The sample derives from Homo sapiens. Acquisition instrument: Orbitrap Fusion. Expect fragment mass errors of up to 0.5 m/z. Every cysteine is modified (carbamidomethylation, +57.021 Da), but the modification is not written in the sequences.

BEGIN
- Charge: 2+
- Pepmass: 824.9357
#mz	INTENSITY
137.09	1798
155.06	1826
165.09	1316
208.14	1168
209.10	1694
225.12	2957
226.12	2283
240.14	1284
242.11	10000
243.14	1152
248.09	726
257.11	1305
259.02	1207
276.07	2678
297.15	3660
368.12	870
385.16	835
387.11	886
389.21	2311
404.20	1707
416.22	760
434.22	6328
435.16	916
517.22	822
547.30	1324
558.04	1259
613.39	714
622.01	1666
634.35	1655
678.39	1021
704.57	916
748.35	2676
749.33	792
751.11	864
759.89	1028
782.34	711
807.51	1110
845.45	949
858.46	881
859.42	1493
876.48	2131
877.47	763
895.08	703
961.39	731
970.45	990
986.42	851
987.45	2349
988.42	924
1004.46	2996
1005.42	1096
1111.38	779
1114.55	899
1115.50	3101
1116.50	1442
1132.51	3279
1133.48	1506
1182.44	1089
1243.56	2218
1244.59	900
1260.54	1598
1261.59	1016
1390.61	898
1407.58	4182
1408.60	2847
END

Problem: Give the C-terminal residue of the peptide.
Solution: Lysine [K].

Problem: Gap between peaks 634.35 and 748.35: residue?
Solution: The observed gap, 114.00, agrees with the residue mass of asparagine (N), 114.04.

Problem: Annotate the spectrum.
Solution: y1 +K[Label:13C(6)15N(2)] (155.06), y2 +A (226.12), y3 +A (297.15), y4 +H (434.22), y5 +I (547.30), y6 +S (634.35), y7 +N (748.35), y8 +Q (876.48), y9 +Q (1004.46), y10 +Q (1132.51), y11 +Q (1260.54), y12 +F (1407.58), y12^2+ (704.57), b2 +LQ (242.11), b3 +F (389.21), b4 +Q (517.22), y1-H2O (137.09), y2-H2O (208.14), y2-NH3 (209.10), y4-H2O (416.22), y8-H2O (858.46), y8-NH3 (859.42), y10-H2O (1114.55), y10-NH3 (1115.50), y11-NH3 (1243.56), y12-NH3 (1390.61), b2-NH3 (225.12), y9-NH3 or a8 (987.45), y4 iso1 (435.16), y7 iso1 (749.33), y8 iso1 (877.47), y9 iso1 (1005.42), y10-NH3 iso1 (1116.50), y10 iso1 (1133.48), y11-NH3 iso1 (1244.59), y11 iso1 (1261.59), y12 iso1 (1408.60)

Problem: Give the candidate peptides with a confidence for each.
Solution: LQFQQQQNSIHAAK[Label:13C(6)15N(2)]
P(correct): 99%
Also possible: -

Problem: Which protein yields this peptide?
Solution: Zinc finger CCCH domain-containing protein 14 (ZC3H14, Q6PJT7), residues 232 to 245.

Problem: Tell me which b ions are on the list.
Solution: b2, b3 and b4.